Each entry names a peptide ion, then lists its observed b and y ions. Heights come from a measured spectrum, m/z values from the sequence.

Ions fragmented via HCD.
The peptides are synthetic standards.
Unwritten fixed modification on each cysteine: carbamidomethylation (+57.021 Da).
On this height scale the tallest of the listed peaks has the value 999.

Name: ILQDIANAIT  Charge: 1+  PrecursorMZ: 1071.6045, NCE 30
| 470.261 | 999 | = b4
| 839.462 | 549 | = b8
| 583.345 | 240 | = b5
| 227.175 | 180 | = b2
| 355.234 | 180 | = b3
| 654.382 | 180 | = b6
| 768.425 | 110 | = b7
| 952.546 | 30 | = b9
| 233.150 | 20 | = y2

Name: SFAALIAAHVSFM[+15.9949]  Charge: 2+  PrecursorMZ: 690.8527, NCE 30
| 306.145 | 999 | = b3
| 235.108 | 689 | = b2
| 891.439 | 639 | = y8
| 377.182 | 619 | = b4
| 778.355 | 589 | = y7
| 166.053 | 420 | = y1
| 490.266 | 350 | = b5
| 1004.523 | 310 | = y9
| 313.122 | 300 | = y2
| 707.318 | 280 | = y6
| 636.281 | 240 | = y5
| 1146.598 | 180 | = y11
| 1075.560 | 170 | = y10
| 1068.584 | 120 | = b11
| 981.552 | 90 | = b10
| 499.222 | 80 | = y4
| 882.483 | 80 | = b9
| 603.350 | 60 | = b6
| 400.154 | 50 | = y3
| 674.387 | 40 | = b7
| 745.424 | 40 | = b8

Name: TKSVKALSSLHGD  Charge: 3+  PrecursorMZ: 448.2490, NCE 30
| 557.299 | 999 | = y11++
| 615.273 | 919 | = y6
| 328.125 | 729 | = y3
| 464.248 | 669 | = y9++
| 799.394 | 430 | = y8
| 230.150 | 360 | = b2
| 728.357 | 330 | = y7
| 528.241 | 260 | = y5
| 191.066 | 210 | = y2
| 621.346 | 170 | = y12++
| 927.489 | 140 | = y9
| 134.045 | 110 | = y1
| 308.195 | 110 | = b6++
| 416.250 | 100 | = b4
| 441.209 | 100 | = y4
| 615.382 | 100 | = b6
| 364.737 | 90 | = b7++
| 317.182 | 80 | = b3
| 513.783 | 80 | = y10++
| 544.345 | 70 | = b5
| 364.682 | 50 | = y7++
| 272.676 | 40 | = b5++
| 576.840 | 40 | = b11++
| 508.311 | 30 | = b10++
| 902.531 | 30 | = b9
| 308.140 | 20 | = y6++
| 451.769 | 20 | = b9++
| 1015.615 | 20 | = b10

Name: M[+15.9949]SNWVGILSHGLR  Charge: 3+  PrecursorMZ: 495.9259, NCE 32
| 569.315 | 999 | = y5
| 852.505 | 899 | = y8
| 426.756 | 779 | = y8++
| 682.399 | 729 | = y6
| 476.290 | 480 | = y9++
| 482.283 | 360 | = y4
| 341.703 | 340 | = y6++
| 345.224 | 330 | = y3
| 235.075 | 270 | = b2
| 951.573 | 250 | = y9
| 241.645 | 220 | = y4++
| 285.161 | 200 | = y5++
| 175.119 | 110 | = y1
| 349.118 | 110 | = b3
| 398.245 | 110 | = y7++
| 795.484 | 110 | = y7
| 535.197 | 100 | = b4
| 669.867 | 70 | = y12++
| 626.352 | 50 | = y11++
| 691.287 | 50 | = b6
| 288.203 | 30 | = y2
| 634.265 | 20 | = b5
| 804.371 | 20 | = b7
| 1137.653 | 20 | = y10

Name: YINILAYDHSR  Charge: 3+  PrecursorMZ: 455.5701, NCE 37
| 399.210 | 999 | = y3
| 748.337 | 699 | = y6
| 861.421 | 569 | = y7
| 677.300 | 380 | = y5
| 514.237 | 240 | = y4
| 175.119 | 190 | = y1
| 262.151 | 130 | = y2
| 277.155 | 120 | = b2
| 374.672 | 120 | = y6++
| 391.198 | 100 | = b3
| 339.154 | 90 | = y5++
| 431.214 | 60 | = y7++
| 200.109 | 40 | = y3++
| 974.505 | 40 | = y8
| 257.622 | 30 | = y4++
| 1088.548 | 20 | = y9

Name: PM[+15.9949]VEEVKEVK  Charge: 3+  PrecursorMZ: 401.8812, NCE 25
| 301.697 | 999 | = y5++
| 602.249 | 559 | = b5
| 246.181 | 509 | = y2
| 479.731 | 460 | = b8++
| 553.792 | 400 | = y9++
| 503.319 | 350 | = y4
| 147.113 | 260 | = y1
| 245.095 | 260 | = b2
| 480.274 | 240 | = y8++
| 473.206 | 210 | = b4
| 529.265 | 200 | = b9++
| 701.317 | 190 | = b6
| 375.224 | 180 | = y3
| 344.164 | 160 | = b3
| 860.472 | 130 | = y7
| 252.163 | 80 | = y4++
| 602.387 | 80 | = y5
| 731.430 | 80 | = y6
| 430.740 | 50 | = y7++
| 366.219 | 40 | = y6++
| 829.412 | 40 | = b7
| 415.210 | 20 | = b7++

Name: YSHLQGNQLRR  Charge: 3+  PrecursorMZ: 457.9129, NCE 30
| 492.789 | 999 | = y8++
| 436.246 | 470 | = y7++
| 561.318 | 440 | = y9++
| 604.834 | 370 | = y10++
| 175.119 | 130 | = y1
| 388.162 | 120 | = b3
| 372.217 | 110 | = y6++
| 251.103 | 50 | = b2
| 501.246 | 20 | = b4
| 599.310 | 10 | = b10++

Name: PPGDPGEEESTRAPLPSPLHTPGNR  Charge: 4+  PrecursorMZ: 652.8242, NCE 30
| 443.236 | 999 | = y4
| 964.473 | 810 | = b19++
| 367.161 | 799 | = b4
| 859.405 | 766 | = b17++
| 544.284 | 721 | = y5
| 748.045 | 699 | = y21+++
| 767.363 | 621 | = b15++
| 681.343 | 588 | = y6
| 341.175 | 455 | = y6++
| 446.243 | 322 | = y8++
| 722.687 | 311 | = b21+++
| 689.004 | 278 | = b20+++
| 837.746 | 222 | = y24+++
| 538.286 | 200 | = y10++
| 891.480 | 200 | = y8
| 662.294 | 155 | = b13++
| 794.427 | 122 | = y7
| 175.119 | 78 | = y1
| 779.321 | 78 | = b8
| 1121.564 | 78 | = y21++
| 1073.038 | 67 | = y20++
| 978.512 | 55 | = y9
| 980.006 | 55 | = y18++
| 1075.564 | 55 | = y10
| 805.395 | 44 | = y23+++
| 567.645 | 33 | = y16+++
| 626.776 | 33 | = b12++
| 650.278 | 33 | = b7
| 786.388 | 33 | = y22+++
| 222.122 | 22 | = y4++
| 252.134 | 22 | = b3
| 346.183 | 22 | = y3
| 521.235 | 22 | = b6
| 610.659 | 22 | = y17+++
| 643.354 | 22 | = y12++
| 653.673 | 22 | = y18+++
| 907.931 | 22 | = b18++
| 195.113 | 11 | = b2